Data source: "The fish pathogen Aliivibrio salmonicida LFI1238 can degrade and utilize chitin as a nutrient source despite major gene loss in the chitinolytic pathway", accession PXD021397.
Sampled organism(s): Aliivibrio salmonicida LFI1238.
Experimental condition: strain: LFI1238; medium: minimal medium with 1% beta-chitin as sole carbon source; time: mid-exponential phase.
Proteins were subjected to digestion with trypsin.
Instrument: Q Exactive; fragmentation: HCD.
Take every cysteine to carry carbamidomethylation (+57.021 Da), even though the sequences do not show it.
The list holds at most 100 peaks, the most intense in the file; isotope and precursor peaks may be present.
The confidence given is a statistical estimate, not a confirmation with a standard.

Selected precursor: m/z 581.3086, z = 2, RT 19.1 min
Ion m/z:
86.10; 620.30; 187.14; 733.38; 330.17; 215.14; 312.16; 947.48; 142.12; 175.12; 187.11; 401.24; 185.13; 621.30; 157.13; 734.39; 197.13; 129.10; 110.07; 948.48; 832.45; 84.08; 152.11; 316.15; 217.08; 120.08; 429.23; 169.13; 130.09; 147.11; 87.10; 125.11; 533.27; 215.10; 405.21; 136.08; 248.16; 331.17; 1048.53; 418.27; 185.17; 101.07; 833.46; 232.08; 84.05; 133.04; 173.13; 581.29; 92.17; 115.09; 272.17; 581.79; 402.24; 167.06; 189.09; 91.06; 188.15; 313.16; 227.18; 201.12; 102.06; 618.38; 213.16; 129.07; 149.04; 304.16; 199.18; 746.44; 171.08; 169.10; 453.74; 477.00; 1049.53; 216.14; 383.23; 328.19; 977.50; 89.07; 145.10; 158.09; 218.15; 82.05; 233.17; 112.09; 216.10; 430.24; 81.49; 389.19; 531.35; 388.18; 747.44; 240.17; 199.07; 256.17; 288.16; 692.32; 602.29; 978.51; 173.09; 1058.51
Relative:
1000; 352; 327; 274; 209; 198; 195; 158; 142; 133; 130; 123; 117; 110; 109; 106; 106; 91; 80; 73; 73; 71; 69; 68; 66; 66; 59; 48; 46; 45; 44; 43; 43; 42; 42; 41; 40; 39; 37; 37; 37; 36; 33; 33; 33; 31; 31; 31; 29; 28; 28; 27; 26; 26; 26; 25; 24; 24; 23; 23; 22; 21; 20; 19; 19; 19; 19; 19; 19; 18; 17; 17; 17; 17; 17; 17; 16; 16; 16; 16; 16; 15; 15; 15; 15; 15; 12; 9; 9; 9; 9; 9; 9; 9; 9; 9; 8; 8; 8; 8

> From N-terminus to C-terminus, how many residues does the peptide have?
It contains 10 residues.

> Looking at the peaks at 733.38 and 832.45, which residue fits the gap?
It works out to 99.07, which fits valine (V) (residue mass 99.07).

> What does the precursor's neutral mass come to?
1160.603 Da, where the mass equals 2 times (m/z − 1.00728).

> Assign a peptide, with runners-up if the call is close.
  LTDVISQTER (near certain, 99%)

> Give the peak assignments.
84.05 [immonium E-H2O] | 86.10 [immonium L/I] | 87.10 [immonium L/I iso1] | 101.07 [immonium Q] | 102.06 [immonium E] | 112.09 [immonium R-NH3] | 158.09 [y1-NH3] | 173.13 [internal IS-CO] | 175.12 [y1] | 185.17 [internal VI-CO] | 187.11 [internal DV-CO] | 187.14 [a2] | 188.15 [a2 iso1] | 189.09 [internal TD-CO] | 197.13 [b2-H2O] | 199.07 [internal TD-H2O] | 201.12 [internal IS] | 213.16 [internal VI] | 215.10 [internal DV] | 215.14 [b2] | 216.10 [internal SQ] | 216.14 [b2 iso1] | 217.08 [internal TD] | 304.16 [y2] | 312.16 [b3-H2O] | 313.16 [b3-H2O iso1] | 316.15 [internal TDV] | 328.19 [internal DVI] | 330.17 [b3] | 331.17 [b3 iso1] | 388.18 [y3-NH3] | 401.24 [a4] | 402.24 [a4 iso1] | 405.21 [y3] | 429.23 [b4] | 430.24 [b4 iso1] | 533.27 [y4] | 602.29 [y5-H2O] | 620.30 [y5] | 621.30 [y5 iso1] | 733.38 [y6] | 734.39 [y6 iso1] | 832.45 [y7] | 833.46 [y7 iso1] | 947.48 [y8] | 948.48 [y8 iso1] | 1048.53 [y9] | 1049.53 [y9 iso1]

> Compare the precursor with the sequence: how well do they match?
Error in ppm: -0.9 (calculated m/z 581.3091).